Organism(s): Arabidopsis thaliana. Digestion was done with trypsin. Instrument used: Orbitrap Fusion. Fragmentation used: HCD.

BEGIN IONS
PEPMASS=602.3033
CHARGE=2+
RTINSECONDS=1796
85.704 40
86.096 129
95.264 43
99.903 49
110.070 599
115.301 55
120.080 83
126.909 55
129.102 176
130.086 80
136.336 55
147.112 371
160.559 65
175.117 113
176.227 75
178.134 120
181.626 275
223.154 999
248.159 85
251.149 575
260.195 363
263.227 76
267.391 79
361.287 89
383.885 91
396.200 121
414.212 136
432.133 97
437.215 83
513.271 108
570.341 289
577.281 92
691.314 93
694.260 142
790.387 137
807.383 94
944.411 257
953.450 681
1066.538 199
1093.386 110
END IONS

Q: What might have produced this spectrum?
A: HIYVNSDDIK, probability 99%

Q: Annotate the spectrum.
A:
223.15  a2
953.45  y8
110.07  imm H
251.15  b2
147.11  y1
260.20  y2
944.41  b8
1066.54  y9
129.10  y1-H2O
790.39  y7
414.21  b3
86.10  imm L/I
396.20  b3-H2O
513.27  b4
432.13  int(NSDD)
691.31  y6
577.28  y5
130.09  y1-NH3

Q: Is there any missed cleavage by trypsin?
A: Missed sites: 0.

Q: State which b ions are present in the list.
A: b2, b3, b4 and b8.

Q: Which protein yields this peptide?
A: Pre-mRNA-processing-splicing factor 8A (PRP8A, Q9SSD2), residues 2113 to 2122; the same sequence is also encoded elsewhere (other genes: 7).

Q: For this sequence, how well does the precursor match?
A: Expected m/z 602.3039; deviation -0.9 ppm.